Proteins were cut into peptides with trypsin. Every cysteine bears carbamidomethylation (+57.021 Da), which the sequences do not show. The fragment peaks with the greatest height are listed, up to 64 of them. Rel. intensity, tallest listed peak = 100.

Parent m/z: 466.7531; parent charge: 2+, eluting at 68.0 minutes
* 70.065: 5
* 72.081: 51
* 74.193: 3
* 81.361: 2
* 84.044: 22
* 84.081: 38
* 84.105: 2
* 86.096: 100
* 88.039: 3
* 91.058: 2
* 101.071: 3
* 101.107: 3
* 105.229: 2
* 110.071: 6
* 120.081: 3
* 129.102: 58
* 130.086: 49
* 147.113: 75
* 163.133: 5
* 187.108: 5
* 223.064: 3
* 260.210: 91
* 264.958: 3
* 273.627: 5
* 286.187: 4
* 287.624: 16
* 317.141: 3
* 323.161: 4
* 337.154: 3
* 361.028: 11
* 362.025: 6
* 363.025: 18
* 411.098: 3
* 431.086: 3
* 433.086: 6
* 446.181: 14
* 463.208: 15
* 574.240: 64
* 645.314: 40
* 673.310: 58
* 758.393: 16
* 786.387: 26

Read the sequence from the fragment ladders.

The precursor, m/z 466.7531 with charge state 2+, has neutral mass 931.492 Da.

Reading from the N-terminal end, the b series starts at a proton (1.007):
b2 317.141: +316.134 = a mass that would fit C(+57.02) + R
b3 446.181: +129.040 = E
b4 574.240: +128.059 = Q
b5 673.310: +99.070 = V
b6 786.387: +113.077 = L/I
Last b ion to MH+ minus water: 128.10 = K

Result: <316.134>EQVLK, incomplete where a mass is shown. L = Leu or Ile.

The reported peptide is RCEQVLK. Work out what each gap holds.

316.134 Da is RC(+57.02), whose residues add up to 316.132.
Peptide mass: 931.491 Da (calculated).

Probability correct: 85%
Matched peaks:
ion	m/z
immonium V	72.081
immonium E-H2O	84.044
immonium K-NH3	84.081
immonium L/I	86.096
immonium Q	101.071
immonium K	101.107
y1-H2O	129.102
y1-NH3	130.086
y1	147.113
b4++	287.624
b2	317.141
b5++	337.154
b3	446.181
b4	574.240
a5	645.314
b5	673.310
y6-H2O	758.393
b6	786.387